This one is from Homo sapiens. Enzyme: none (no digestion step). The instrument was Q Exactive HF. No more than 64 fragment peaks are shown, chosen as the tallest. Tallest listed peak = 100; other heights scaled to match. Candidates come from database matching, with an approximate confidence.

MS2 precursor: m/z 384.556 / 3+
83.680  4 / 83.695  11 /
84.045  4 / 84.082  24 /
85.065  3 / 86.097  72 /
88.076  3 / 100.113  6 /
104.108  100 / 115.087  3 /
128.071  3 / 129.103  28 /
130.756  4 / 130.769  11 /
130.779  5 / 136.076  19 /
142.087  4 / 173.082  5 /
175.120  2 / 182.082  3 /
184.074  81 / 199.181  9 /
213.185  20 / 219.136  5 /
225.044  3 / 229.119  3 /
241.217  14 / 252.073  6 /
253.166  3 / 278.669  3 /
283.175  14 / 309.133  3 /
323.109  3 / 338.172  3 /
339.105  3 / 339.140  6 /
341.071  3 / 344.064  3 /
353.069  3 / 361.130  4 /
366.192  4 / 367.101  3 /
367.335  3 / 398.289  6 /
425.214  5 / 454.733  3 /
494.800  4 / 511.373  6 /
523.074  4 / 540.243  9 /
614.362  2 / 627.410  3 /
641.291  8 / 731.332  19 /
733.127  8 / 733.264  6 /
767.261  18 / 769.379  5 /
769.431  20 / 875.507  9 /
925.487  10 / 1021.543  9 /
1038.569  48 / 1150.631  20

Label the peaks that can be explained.
84.082 = imm K-NH3 | 86.097 = imm L/I | 136.076 = imm Y | 182.082 = y(1) | 199.181 = a(2) | 398.289 = int. IRK | 425.214 = y(3) | 454.733 = y(7)-NH3(2+) | 511.373 = b(4) | 540.243 = y(4) | 641.291 = y(5) | 769.379 = y(6) | 925.487 = y(7) | 1021.543 = y(8)-NH3 | 1038.569 = y(8)

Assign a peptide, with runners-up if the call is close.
{"LIRKTDRSY": "99%"}

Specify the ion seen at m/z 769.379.
Peak at m/z 769.379, assigned y(6): the last 6 residues (KTDRSY), charge 1+.

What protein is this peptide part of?
Sortilin-related receptor (SORL1, Q92673), residues 1972 to 1980.

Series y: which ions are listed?
y1, y3, y4, y5, y6, y7 and y8.

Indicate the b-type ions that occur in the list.
b4.